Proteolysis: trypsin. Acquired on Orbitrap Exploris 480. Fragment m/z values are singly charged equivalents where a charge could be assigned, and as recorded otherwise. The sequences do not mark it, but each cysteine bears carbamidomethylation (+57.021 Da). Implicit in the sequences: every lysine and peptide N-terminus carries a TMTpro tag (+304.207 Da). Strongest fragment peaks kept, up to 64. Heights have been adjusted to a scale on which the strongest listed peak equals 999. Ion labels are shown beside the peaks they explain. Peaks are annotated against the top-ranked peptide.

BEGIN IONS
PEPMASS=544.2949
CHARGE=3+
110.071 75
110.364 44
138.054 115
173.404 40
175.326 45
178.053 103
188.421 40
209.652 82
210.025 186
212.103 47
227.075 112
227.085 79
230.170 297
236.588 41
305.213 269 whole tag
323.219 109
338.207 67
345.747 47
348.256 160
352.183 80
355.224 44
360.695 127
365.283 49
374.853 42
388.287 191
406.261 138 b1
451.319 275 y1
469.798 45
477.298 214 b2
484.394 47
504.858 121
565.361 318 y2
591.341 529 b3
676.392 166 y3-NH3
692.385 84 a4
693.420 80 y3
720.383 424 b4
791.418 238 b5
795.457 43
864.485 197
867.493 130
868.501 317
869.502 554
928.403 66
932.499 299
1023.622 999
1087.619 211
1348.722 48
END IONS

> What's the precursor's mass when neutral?
The calculation (m/z − 1.00728) × 3 returns 1629.863 Da.

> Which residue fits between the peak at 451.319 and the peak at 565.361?
A gap of 114.042 fits asparagine (N), residue mass 114.043.

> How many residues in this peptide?
9 residues.

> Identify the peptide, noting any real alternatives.
#1 TANEAM(+15.99)QNK [very strong]

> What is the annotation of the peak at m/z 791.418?
What appears at m/z 791.418 is b5, namely the first 5 residues (TANEA), charge 1+.

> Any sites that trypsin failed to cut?
None present.

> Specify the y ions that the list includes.
y1, y2 and y3.

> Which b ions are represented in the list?
b1, b2, b3, b4 and b5.